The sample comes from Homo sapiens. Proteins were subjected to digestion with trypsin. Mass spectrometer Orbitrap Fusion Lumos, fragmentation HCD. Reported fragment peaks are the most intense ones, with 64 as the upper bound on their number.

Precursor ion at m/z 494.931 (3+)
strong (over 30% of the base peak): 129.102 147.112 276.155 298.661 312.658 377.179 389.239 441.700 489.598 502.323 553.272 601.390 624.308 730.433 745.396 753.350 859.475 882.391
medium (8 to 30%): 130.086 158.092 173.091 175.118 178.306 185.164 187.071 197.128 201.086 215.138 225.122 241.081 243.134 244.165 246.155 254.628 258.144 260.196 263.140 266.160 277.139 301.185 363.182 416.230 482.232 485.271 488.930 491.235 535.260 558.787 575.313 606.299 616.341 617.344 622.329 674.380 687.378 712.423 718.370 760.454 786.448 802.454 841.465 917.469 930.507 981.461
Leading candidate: KHTDAAEEVLLEK
Probability: 99%
Calculated mass: 1481.7726 Da
Backbone bonds with an ion: 11 of 12
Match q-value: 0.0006
Protein match: 3-hydroxyisobutyryl-CoA hydrolase, mitochondrial (HIBCH, Q6NVY1)
Organism: Homo sapiens
Precursor neutral mass: 1481.771 Da
Termini: one end was not made by the enzyme
Stretches of unproven order: K1-H2
Fragment annotation: 129.10 (y1-H2O) | 130.09 (y1-NH3) | 147.11 (y1) | 173.09 (internal AE-CO) | 187.07 (internal DA) | 201.09 (internal AE) | 215.14 (internal LE-CO) | 225.12 (internal LE-H2O) | 243.13 (internal LE) | 258.14 (y2-H2O) | 266.16 (b2) | 276.16 (y2) | 277.14 (b5^2) | 312.66 (b6^2) | 377.18 (b7^2) | 389.24 (y3) | 441.70 (b8^2) | 482.23 (b4) | 488.93 (prec-H2O^3) | 491.24 (b9^2) | 502.32 (y4) | 535.26 (b5-H2O) | 553.27 (b5) | 558.79 (y10^2) | 601.39 (y5) | 606.30 (b6-H2O) | 624.31 (b6) | 712.42 (y6-H2O) | 730.43 (y6) | 753.35 (b7) | 841.47 (y7-H2O) | 859.48 (y7) | 882.39 (b8) | 930.51 (y8) | 981.46 (b9)